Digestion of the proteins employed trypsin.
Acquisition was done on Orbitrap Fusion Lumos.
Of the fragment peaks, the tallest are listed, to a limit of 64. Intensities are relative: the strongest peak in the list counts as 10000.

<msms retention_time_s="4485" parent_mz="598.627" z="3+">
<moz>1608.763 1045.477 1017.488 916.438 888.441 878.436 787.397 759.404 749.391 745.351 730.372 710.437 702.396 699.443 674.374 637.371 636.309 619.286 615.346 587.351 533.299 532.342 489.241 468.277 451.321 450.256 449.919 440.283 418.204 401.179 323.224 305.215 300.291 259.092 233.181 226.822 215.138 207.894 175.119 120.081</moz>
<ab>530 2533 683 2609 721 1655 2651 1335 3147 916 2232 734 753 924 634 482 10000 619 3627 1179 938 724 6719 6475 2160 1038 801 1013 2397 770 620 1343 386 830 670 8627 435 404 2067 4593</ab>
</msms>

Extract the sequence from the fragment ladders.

Neutral precursor mass: 1792.859 Da, from m/z 598.627 at charge 3+.

From the C-terminus, the y series, with water plus one proton (19.018) as its origin:
y1 175.119: +156.101 = R
y3 418.204: +243.085 = a gap that may be D + Q, or E + N, or G + W (this step gives no order)
y4 489.241: +71.037 = A
y5 636.309: +147.068 = F
y6 749.391: +113.082 = L/I
y7 878.436: +129.045 = E
Remainder from the last y ion to MH+: 915.43 = a gap that this step does not resolve

b series, read from the N-terminus, beginning at a proton (1.007):
b1 468.277: +467.270 = Y with the terminal +304.21
b2 615.346: +147.069 = F
b3 730.372: +115.026 = tentatively D
b4 787.397: +57.025 = G
b5 916.438: +129.041 = E
b6 1045.477: +129.039 = E

Partial sequence: [+304.2071]-YF[115.026 Da]GEELFA[243.085 Da]R. L is written for L/I.

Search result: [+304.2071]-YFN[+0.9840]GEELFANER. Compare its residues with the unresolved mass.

N[+0.9840] weighs 115.027, for the gap of 115.026.
NE weighs 243.086, for the gap of 243.085.
The peptide's calculated mass is 1792.859 Da.

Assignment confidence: confident, 99%
Fragment annotation:
120.081  immonium F
175.119  y1
259.092  internal EE
305.215  tag ion
401.179  y3-NH3
418.204  y3
440.283  a1
468.277  b1
489.241  y4
587.351  a2
615.346  b2
619.286  y5-NH3
636.309  y5
730.372  b3
749.391  y6
759.404  a4
787.397  b4
878.436  y7
888.441  a5
916.438  b5
1017.488  a6
1045.477  b6